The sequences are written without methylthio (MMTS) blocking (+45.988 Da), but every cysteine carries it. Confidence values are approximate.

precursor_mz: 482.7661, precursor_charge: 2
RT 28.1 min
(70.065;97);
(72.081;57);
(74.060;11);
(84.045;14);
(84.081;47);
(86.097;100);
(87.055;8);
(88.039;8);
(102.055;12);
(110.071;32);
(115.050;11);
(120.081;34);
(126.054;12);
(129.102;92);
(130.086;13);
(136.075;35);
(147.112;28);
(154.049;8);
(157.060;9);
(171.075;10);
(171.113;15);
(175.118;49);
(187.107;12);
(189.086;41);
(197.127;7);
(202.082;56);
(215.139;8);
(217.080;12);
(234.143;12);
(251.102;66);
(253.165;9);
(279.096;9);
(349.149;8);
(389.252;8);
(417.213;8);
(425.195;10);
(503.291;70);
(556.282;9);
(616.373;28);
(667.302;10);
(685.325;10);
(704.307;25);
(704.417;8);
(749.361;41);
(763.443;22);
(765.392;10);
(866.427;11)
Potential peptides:
1. SNFINNKK - 99%
PTMs: none
Chemical formula: C42H69N13O13
Mass error: +4.0 ppm
Bonds covered: 5 of 7
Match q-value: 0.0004
Protein: Mitochondrial inner membrane protein OXA1 (OXA1, P39952)
Position in protein: 395-402
Protein's organism: Saccharomyces cerevisiae
Precursor neutral mass: 963.518 Da
Stretches of unproven order: S1-N2, N6-K7
Interpreted peaks:
y_1	147.112
y_3	389.252
y_4	503.291
y_5	616.373
y_6	763.443
b_2	202.082
b_3	349.149
y_1-H2O	129.102
y_1-NH3	130.086
immonium K-NH3	84.081
immonium L/I	86.097
immonium N	87.055
immonium F	120.081

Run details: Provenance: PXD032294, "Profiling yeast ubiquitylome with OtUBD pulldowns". Sampled organism(s): Saccharomyces cerevisiae. Sample details: material: whole cell lysate, affinity pulldown eluate; medium: YPD; time: mid-exponential phase. Protein digestion was performed with trypsin. The experiment used Q Exactive as its mass spectrometer.